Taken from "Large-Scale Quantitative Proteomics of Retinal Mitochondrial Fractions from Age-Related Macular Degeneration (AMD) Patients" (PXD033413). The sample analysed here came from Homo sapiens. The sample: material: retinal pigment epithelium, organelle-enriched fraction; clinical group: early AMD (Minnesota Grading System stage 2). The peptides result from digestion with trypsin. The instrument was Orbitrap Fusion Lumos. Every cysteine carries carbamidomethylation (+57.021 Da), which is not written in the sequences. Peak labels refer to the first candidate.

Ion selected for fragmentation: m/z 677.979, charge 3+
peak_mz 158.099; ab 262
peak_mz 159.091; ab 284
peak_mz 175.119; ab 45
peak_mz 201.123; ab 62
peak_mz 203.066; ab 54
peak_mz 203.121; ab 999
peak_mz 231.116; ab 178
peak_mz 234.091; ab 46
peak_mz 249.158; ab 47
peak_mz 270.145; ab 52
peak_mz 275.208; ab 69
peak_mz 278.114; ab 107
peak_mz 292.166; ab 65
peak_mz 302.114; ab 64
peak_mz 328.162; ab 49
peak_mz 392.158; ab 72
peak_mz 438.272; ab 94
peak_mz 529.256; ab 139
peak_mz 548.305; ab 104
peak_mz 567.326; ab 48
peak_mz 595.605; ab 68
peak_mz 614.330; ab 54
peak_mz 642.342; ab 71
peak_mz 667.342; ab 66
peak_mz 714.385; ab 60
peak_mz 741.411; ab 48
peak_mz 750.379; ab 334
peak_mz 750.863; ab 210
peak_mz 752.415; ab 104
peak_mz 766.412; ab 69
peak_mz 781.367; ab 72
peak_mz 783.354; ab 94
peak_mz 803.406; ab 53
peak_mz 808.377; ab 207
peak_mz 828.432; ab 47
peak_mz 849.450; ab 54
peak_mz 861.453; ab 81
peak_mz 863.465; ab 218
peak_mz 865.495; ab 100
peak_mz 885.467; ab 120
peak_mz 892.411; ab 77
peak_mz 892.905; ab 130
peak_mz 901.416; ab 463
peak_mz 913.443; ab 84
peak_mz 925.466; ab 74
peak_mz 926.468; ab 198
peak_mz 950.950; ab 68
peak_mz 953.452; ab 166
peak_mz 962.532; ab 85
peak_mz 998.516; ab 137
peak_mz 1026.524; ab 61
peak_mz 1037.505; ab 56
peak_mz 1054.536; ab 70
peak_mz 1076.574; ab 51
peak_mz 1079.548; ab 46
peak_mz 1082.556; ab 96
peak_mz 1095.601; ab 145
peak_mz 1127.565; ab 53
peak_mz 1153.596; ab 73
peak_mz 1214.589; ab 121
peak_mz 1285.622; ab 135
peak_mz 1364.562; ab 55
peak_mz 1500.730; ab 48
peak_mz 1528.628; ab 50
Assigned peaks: 159.091 immonium W; 203.066 internal-DS; 203.121 a2; 231.116 b2; 275.208 y2; 292.166 internal-YK; 302.114 internal-WD; 438.272 y3; 714.385 y5; 750.863 y12^2+; 808.377 y13^2+; 861.453 y6; 892.411 y14-18^2+; 892.905 y14-17^2+; 901.416 y14^2+; 950.950 y15^2+; 998.516 y7; 1127.565 y8; 1214.589 y9; 1285.622 y10; 1500.730 y12
ID: MVWDSQASEHFFEYKK
Conf.: 99%
Competing matches: none
Bond coverage: 12 of 15
Protein: Chitinase domain-containing protein 1 (CHID1, Q9BWS9)
Protein positions: 332-347
Species: Homo sapiens
Likely interfering peptide: CTPLGSVLPPCR, charge 2, m/z 678.84; its peaks: 175.119 y1; 529.256 y4; 642.342 y5; 741.411 y6; 828.432 b8; 885.467 y8; 1095.601 y10